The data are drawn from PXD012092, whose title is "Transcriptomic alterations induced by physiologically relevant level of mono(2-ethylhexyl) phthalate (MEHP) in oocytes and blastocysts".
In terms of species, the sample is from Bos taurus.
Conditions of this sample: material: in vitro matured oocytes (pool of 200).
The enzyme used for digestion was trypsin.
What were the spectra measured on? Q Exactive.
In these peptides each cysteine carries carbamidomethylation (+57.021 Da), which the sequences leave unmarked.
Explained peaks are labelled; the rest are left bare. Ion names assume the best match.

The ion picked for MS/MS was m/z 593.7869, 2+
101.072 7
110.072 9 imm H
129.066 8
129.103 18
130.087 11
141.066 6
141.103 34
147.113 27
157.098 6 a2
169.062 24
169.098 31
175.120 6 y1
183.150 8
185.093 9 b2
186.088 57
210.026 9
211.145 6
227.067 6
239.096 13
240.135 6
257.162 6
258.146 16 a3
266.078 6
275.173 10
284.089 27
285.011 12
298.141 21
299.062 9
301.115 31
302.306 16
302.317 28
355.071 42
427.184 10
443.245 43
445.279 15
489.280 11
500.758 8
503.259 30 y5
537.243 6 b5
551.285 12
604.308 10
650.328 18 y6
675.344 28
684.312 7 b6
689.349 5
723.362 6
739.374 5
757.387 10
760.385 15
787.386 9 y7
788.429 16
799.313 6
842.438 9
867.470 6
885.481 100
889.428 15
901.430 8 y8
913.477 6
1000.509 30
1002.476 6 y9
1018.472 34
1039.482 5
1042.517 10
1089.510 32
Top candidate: SPTNHFPSSGR
Confidence in the match: 0.90
Theoretical neutral mass: 1185.5527 Da
Explained intensity: 12%
Backbone bonds with an ion: 6 of 10
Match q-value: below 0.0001
Order not shown by the fragments: S1-P2, P7-G10
Apparently also in the isolation window: PAEEAEDGIQK (2+), giving y1 147.11, b2 169.10, y2 275.17, b3 298.14, b4 427.18, y4 445.28, y6 689.35, y7 760.39, b8 799.31, y8 889.43, y9 1018.47, y10 1089.51